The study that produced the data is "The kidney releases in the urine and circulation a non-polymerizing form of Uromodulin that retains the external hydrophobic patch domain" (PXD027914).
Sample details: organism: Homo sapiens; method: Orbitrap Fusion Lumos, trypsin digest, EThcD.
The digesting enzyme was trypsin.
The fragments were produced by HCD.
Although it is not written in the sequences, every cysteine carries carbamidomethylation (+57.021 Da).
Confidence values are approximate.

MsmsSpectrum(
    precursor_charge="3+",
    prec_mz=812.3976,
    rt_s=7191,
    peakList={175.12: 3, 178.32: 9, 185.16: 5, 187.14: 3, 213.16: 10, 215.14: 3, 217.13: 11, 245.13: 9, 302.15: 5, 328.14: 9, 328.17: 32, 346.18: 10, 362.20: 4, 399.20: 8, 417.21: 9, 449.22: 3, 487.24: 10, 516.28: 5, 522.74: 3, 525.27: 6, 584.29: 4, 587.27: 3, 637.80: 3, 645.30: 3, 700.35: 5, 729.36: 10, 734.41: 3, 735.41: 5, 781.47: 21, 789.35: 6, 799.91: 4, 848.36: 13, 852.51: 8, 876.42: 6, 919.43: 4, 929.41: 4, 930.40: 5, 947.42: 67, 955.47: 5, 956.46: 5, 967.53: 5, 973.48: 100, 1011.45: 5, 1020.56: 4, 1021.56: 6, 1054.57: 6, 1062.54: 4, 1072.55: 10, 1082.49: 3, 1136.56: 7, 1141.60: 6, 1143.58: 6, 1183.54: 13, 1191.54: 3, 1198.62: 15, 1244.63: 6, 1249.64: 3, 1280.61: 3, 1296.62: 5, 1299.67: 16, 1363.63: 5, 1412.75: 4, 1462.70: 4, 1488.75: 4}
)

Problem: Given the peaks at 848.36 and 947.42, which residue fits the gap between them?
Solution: Here the gap is 99.06, a match for valine (V) with its residue mass of 99.07.

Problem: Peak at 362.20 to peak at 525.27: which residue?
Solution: gap=163.07; residue=tyrosine (Y); residue mass=163.06

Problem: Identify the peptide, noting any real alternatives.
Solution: SAGSNKGDMVPFTAVPFGFYTNK
Est. probability: 99%
Close rivals: nothing close

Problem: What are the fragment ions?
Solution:
y3 +TNK	362.20
y4 +Y	525.27
y6 +GF	729.36
y7 +F	876.42
y8 +P	973.48
y8(2+)	487.24
y9 +V	1072.55
y10 +A	1143.58
y11 +T	1244.63
y13 +PF	1488.75
b9	848.36
b10 +V	947.42
b11(2+) +P	522.74
b12 +F	1191.54
b14 +TA	1363.63
b15 +V	1462.70
y8-H2O	955.47
y8-NH3	956.46
b10-H2O	929.41
b10-NH3	930.40
b12-H2O(2+)	587.27
b13-H2O(2+)	637.80
a10	919.43
PF-CO internal	217.13
PF internal	245.13
PFG internal	302.15
PFT-H2O internal	328.17
PFT internal	346.18
PFTA internal	417.21
PFGF internal	449.22
PFTAV internal	516.28